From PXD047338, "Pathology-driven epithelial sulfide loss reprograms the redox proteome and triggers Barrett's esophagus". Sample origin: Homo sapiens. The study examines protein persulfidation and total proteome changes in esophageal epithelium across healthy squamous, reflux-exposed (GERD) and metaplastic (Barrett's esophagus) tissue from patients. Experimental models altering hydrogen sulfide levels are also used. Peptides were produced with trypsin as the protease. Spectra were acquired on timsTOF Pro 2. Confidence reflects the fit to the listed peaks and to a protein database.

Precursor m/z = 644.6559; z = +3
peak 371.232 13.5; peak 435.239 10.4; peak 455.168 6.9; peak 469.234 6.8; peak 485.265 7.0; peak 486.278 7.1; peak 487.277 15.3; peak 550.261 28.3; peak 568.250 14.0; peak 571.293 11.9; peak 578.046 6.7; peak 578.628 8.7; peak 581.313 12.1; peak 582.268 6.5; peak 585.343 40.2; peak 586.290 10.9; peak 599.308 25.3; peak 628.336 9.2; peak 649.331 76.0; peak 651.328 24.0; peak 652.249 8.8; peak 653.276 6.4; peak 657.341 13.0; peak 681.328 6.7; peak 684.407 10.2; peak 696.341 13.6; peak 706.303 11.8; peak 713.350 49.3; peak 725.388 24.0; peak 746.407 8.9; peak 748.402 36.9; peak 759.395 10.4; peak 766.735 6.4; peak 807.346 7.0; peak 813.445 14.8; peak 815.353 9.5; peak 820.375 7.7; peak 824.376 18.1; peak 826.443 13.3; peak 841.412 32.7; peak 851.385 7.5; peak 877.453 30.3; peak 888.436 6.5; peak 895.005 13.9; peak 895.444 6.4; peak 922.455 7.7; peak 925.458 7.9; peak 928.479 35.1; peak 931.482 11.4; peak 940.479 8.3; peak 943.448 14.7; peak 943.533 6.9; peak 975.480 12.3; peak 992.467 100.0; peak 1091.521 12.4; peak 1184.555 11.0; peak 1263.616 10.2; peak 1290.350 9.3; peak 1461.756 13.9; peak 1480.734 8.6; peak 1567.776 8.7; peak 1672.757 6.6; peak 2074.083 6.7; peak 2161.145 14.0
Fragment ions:
435.24 y3
550.26 y4
581.31 b5-H2O
599.31 b5
649.33 y5
696.34 b6-NH3
713.35 b6
748.40 y6
813.45 y7-CH4SO
824.38 b7-NH3
841.41 b7
877.45 y7
940.48 b8
992.47 y8
1091.52 y9
1184.56 b10
Matches:
1. LQQTQNQVDEVVDIM(ox)R (near certain)
Precursor mass error: +2.1 ppm
Bonds covered: 9 of 15
From protein: Vesicle-associated membrane protein 3 (VAMP3, Q15836)
Location: 15-30
Species: Homo sapiens
Order taken from the database: L1-Q5, I14-R16